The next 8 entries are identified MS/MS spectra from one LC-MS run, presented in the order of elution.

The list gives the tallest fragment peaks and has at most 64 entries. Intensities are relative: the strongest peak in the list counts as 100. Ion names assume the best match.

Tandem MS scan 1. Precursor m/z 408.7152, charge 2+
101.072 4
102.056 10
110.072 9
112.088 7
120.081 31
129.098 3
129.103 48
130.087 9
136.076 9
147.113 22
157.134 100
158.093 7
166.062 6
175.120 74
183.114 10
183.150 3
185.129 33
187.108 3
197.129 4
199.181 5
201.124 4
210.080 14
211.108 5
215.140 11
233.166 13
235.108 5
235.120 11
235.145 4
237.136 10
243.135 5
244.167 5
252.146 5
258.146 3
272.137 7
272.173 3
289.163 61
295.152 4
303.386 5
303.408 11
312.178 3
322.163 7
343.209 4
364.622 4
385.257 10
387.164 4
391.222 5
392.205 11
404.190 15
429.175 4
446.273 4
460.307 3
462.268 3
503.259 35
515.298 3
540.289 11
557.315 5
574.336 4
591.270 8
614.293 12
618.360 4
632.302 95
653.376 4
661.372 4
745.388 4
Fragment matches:
  175.120 y1 +R
  289.163 y2 +N
  404.190 y3 +D
  503.259 y4 +V
  632.302 y5 +E
  745.388 y6 +L
  185.129 b2 +AL
  158.093 y1-NH3
  272.137 y2-NH3
  387.164 y3-NH3
  614.293 y5-H2O
  157.134 a2
  215.140 internal-LE-CO
  243.135 internal-LE
  102.056 imm E
  112.088 imm R-NH3
Possible sequences:
- ALEVDNR (confident, 99%)
Molecular formula: C33H57N11O13
Monoisotopic mass: 815.4137 Da
Intensity explained: 56%
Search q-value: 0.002
Measured neutral mass: 815.416 Da
Peptide ends: one end was not made by the enzyme

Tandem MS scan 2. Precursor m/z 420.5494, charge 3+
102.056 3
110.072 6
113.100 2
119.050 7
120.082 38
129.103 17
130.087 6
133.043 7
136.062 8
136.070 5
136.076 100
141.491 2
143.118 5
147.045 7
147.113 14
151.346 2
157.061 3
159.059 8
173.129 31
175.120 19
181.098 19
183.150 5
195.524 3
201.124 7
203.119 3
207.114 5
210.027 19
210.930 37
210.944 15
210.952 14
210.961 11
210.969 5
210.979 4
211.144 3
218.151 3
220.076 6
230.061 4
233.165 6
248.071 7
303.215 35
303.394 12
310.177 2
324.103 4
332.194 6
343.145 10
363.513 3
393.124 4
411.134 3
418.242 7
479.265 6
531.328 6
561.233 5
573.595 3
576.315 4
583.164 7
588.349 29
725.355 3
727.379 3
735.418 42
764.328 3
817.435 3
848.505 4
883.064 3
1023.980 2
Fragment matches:
  175.120 y1 +R
  303.215 y2 +K
  418.242 y3 +D
  531.328 y4 +L
  588.349 y5 +G
  735.418 y6 +F
  848.505 y7 +I
  324.103 b2 +YC(cam)
  411.134 b3 +S
  393.124 b3-H2O
  173.129 internal-SI-CO
  201.124 internal-SI
  220.076 internal-C(cam)S-CO
  230.061 internal-C(cam)S-H2O
  248.071 internal-C(cam)S
  120.082 imm F
  133.043 imm C(cam)
  136.076 imm Y
Possible sequences:
- YC(cam)SIFGLDKR picked at isotope +1 (confident, 99%)
Molecular formula: C56H87N15O16S
Monoisotopic mass: 1257.6176 Da
Intensity explained: 52%
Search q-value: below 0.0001
Taxon: Drosophila melanogaster
Measured neutral mass: 1258.626 Da (M+1 peak)

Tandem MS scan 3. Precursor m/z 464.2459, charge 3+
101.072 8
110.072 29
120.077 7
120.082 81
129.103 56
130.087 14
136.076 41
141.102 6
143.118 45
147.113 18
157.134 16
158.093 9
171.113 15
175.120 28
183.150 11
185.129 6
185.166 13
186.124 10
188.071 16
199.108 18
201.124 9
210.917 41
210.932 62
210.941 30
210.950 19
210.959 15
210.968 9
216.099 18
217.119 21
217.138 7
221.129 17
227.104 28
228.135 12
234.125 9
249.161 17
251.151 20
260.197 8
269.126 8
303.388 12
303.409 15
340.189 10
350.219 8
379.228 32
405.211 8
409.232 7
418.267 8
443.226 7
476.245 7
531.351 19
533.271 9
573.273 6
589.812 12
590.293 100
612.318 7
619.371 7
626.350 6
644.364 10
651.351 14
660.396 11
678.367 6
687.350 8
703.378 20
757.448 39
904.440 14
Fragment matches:
  175.120 y1 +R
  405.211 y3 +TE
  476.245 y4 +A
  533.271 y5 +G
  703.378 y7 +IG
  216.099 b2 +SQ
  443.226 b4 +IN
  590.293 b5 +F
  687.350 b6 +P
  158.093 y1-NH3
  573.273 b5-NH3
  228.135 internal-IGG
  101.072 imm Q
  120.082 imm F
Possible sequences:
- SQINFPIGGATER picked at isotope +1 (confident, 99%)
Molecular formula: C60H96N18O20
Monoisotopic mass: 1388.7048 Da
Intensity explained: 27%
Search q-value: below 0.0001
Taxon: Drosophila melanogaster
Measured neutral mass: 1389.716 Da (M+1 peak)

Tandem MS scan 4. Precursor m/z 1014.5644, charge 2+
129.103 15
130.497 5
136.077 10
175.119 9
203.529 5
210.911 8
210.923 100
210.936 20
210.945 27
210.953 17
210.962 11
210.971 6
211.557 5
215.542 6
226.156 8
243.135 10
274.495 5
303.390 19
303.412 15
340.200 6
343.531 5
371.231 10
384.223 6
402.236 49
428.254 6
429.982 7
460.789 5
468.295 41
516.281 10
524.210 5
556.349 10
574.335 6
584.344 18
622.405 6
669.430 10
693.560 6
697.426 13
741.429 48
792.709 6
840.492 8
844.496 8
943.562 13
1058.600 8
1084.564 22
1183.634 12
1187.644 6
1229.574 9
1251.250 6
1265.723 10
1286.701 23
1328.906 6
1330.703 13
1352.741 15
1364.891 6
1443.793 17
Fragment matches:
  402.236 y4
  516.281 y5 +N
  741.429 y7 +PK
  840.492 y8 +V
  1084.564 y10 +DE
  1183.634 y11 +V
  1330.703 y12 +F
  1443.793 y13 +I
  371.231 b3 +KLE
  428.254 b4 +G
  584.344 b6 +GV
  697.426 b7 +I
  844.496 b8 +F
  943.562 b9 +V
  1058.600 b10 +D
  1187.644 b11 +E
  1286.701 b12 +V
  129.103 y1-H2O
  384.223 y4-H2O
  556.349 a6
  669.430 a7
  340.200 internal-PKN
Possible sequences:
- KLEGGVIFVDEVPKNPTGK picked at isotope +1 (confident, 99%)
Molecular formula: C92H151N23O28
Monoisotopic mass: 2026.1099 Da
Intensity explained: 44%
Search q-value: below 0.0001
Taxon: Drosophila melanogaster
Measured neutral mass: 2027.114 Da (M+1 peak)

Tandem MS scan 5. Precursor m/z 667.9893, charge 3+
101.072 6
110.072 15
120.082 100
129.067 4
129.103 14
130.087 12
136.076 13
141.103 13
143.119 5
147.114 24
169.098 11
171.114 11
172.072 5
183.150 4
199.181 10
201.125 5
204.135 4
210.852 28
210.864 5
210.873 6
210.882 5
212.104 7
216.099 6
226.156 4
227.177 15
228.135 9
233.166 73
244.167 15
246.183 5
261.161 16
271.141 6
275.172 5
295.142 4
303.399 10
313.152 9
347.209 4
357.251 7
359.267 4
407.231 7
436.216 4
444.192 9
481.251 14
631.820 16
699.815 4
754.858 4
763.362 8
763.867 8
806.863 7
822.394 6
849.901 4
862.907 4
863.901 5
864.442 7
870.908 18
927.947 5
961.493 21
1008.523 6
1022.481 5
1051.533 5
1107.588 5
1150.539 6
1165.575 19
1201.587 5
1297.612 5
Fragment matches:
  147.114 y1 +K
  244.167 y2 +P
  407.231 y3 +Y
  822.394 y6 +FMH
  1022.481 y8 +AE
  1150.539 y9 +Q
  1297.612 y10 +F
  870.908 y14^2+
  261.161 b2 +FI
  129.103 y1-H2O
  130.087 y1-NH3
  226.156 y2-H2O
  233.166 a2
  216.099 internal-TN
  295.142 internal-PTN-H2O
  313.152 internal-PTN
  444.192 internal-PTNM
  101.072 imm Q
  110.072 imm H
  120.082 imm F
  136.076 imm Y
Possible sequences:
- FIPTNMFQAEFMHYPK picked at isotope +1 (confident, 99%)
Molecular formula: C95H133N21O23S2
Monoisotopic mass: 1999.9325 Da
Intensity explained: 52%
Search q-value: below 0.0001
Taxon: Drosophila melanogaster
Measured neutral mass: 2000.946 Da (M+1 peak)

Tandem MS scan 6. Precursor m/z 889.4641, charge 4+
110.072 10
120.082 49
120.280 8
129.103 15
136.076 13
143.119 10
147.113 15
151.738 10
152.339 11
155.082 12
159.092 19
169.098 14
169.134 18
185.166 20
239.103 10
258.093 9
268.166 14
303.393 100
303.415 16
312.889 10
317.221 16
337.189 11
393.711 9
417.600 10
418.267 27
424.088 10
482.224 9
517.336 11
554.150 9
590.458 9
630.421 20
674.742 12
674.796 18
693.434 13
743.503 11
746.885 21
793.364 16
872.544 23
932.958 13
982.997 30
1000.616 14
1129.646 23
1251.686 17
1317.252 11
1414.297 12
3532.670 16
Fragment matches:
  147.113 y1 +K
  317.221 y3 +GI
  418.267 y4 +T
  517.336 y5 +V
  630.421 y6 +L
  743.503 y7 +I
  872.544 y8 +E
  1000.616 y9 +Q
  1129.646 y10 +E
  155.082 b2 +GP
  268.166 b3 +I
  932.958 b18^2+
  129.103 y1-H2O
  110.072 imm H
  120.082 imm F
Possible sequences:
- GPIDTDKTAAIHAEAPEFVQM(ox)SVEQEILVTGIK picked at isotope +1 (fairly confident, 90%)
Molecular formula: C156H253N39O53S
Monoisotopic mass: 3552.8022 Da
Intensity explained: 35%
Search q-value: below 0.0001
Taxon: Drosophila melanogaster
Measured neutral mass: 3553.827 Da (M+1 peak)

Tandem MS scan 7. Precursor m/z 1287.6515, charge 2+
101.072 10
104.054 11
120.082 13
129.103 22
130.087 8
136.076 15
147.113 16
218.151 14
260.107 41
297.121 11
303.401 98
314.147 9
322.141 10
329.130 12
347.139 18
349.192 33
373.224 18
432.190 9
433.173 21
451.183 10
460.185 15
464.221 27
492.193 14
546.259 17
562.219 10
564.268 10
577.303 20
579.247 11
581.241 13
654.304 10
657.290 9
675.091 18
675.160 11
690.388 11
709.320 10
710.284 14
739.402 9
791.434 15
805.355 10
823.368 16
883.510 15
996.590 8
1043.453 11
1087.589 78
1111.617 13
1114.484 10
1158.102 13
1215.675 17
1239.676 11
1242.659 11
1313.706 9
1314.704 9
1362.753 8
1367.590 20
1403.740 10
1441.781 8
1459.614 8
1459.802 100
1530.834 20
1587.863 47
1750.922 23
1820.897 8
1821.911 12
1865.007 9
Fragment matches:
  147.113 y1 +K
  218.151 y2 +A
  349.192 y3 +M
  464.221 y4 +D
  577.303 y5 +L
  690.388 y6 +L
  791.434 y7 +T
  1087.589 y10 +PAQ
  1215.675 y11 +K
  1362.753 y12 +F
  1459.802 y13 +P
  1530.834 y14 +A
  1587.863 y15 +G
  1750.922 y16 +Y
  260.107 b2 +MQ
  347.139 b3 +S
  581.241 b5 +YA
  710.284 b6 +E
  823.368 b7 +L
  1043.453 b9 +YG
  1114.484 b10 +A
  129.103 y1-H2O
  130.087 y1-NH3
  1441.781 y13-H2O
  329.130 b3-H2O
  492.193 b4-H2O
  805.355 b7-H2O
  322.141 internal-SYA
  373.224 internal-PFK
  451.183 internal-SYAE
  101.072 imm Q
  104.054 imm M
  120.082 imm F
  136.076 imm Y
Possible sequences:
- MQSYAELYGAPFKPAQTLLDMAK picked at isotope +1 (confident, 99%)
Molecular formula: C117H181N27O34S2
Monoisotopic mass: 2572.2706 Da
Intensity explained: 62%
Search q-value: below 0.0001
Taxon: Drosophila melanogaster
Measured neutral mass: 2573.288 Da (M+1 peak)

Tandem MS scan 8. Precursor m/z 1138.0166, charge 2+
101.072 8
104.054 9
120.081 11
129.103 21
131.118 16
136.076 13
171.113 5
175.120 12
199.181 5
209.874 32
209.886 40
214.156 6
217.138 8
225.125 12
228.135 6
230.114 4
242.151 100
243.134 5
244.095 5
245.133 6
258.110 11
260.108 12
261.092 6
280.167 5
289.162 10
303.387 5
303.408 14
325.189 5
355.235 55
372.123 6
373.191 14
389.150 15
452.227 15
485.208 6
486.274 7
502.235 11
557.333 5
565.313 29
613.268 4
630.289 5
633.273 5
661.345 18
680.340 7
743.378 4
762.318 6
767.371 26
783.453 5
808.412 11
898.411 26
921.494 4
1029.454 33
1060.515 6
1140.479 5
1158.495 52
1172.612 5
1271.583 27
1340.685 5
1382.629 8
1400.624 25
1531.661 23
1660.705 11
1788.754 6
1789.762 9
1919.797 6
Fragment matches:
  175.120 y1 +R
  289.162 y2 +N
  452.227 y3 +Y
  565.313 y4 +L
  680.340 y5 +D
  767.371 y6 +S
  898.411 y7 +M
  1029.454 y8 +M
  1158.495 y9 +E
  1271.583 y10 +I
  1400.624 y11 +E
  1531.661 y12 +M
  1660.705 y13 +E
  1788.754 y14 +Q
  1919.797 y15 +M
  242.151 b2 +LQ
  355.235 b3 +L
  486.274 b4 +M
  743.378 b6 +QE
  1140.479 y9-H2O
  225.125 b2-NH3
  214.156 a2
  217.138 internal-LM-CO
  230.114 internal-QE-CO
  243.134 internal-EI
  245.133 internal-LM
  258.110 internal-QE
  260.108 internal-MQ
  261.092 internal-EM
  373.191 internal-QLM
  389.150 internal-MQE
  502.235 internal-LMQE
  101.072 imm Q
  104.054 imm M
  136.076 imm Y
  1789.762 y14 iso1
Possible sequences:
- LQLMQEMEIEMMSDLYNR picked at isotope +1 (fairly confident, 90%)
Molecular formula: C95H156N24O32S4
Monoisotopic mass: 2273.0200 Da
Intensity explained: 70%
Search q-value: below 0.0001
Taxon: Drosophila melanogaster
Measured neutral mass: 2274.019 Da (M+1 peak)

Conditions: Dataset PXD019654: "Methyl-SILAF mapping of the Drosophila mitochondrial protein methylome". Organism: Drosophila melanogaster. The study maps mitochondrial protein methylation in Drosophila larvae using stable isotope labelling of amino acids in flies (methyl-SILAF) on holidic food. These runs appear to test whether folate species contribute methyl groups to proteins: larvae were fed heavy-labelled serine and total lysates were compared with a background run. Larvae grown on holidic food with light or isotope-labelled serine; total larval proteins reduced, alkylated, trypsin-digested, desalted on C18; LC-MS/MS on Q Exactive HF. Enzymatic digestion was performed using trypsin. Fragmentation mode: HCD.